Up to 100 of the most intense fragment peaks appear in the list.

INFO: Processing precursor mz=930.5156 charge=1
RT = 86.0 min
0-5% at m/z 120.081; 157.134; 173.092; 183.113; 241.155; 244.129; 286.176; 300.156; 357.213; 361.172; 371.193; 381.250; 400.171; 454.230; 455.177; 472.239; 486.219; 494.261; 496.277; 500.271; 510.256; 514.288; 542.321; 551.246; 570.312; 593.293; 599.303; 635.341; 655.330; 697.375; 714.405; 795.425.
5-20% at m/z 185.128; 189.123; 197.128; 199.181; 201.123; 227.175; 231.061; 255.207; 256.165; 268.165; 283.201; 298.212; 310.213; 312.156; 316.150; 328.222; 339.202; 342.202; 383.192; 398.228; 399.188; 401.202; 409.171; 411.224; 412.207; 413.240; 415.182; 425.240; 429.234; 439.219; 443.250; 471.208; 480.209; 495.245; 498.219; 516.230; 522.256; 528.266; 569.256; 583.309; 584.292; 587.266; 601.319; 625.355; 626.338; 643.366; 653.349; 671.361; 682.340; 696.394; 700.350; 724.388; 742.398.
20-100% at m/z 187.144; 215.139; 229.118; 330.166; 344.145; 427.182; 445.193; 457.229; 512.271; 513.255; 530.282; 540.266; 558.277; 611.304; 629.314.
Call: TLDDLIAAV
Probability correct: 0.99
Precursor error: +1.5 ppm
Bond coverage: 6 of 8
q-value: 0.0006
Protein match: Ankyrin repeat and KH domain-containing protein 1 (ANKHD1, Q8IWZ3)
Organism: Homo sapiens
Stretches of unproven order: T1-L2, A8-V9
Peak annotations: 189.123 (y2), 215.139 (b2), 330.166 (b3), 445.193 (b4), 558.277 (b5), 671.361 (b6), 742.398 (b7), 427.182 (b4-H2O), 540.266 (b5-H2O), 653.349 (b6-H2O), 724.388 (b7-H2O), 795.425 (b8-H2O), 187.144 (a2), 530.282 (a5), 643.366 (a6), 714.405 (a7), 256.165 (internal IAA), 298.212 (internal LIA), 342.202 (internal DLI), 344.145 (internal LDD), 413.240 (internal DLIA), 457.229 (internal LDDL)

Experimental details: The analysed material came from Homo sapiens. Recorded for this sample: extract: HLA-I bound peptides (immunoprecipitation). The samples were not digested with a protease. Setup: Orbitrap Fusion Lumos, HCD.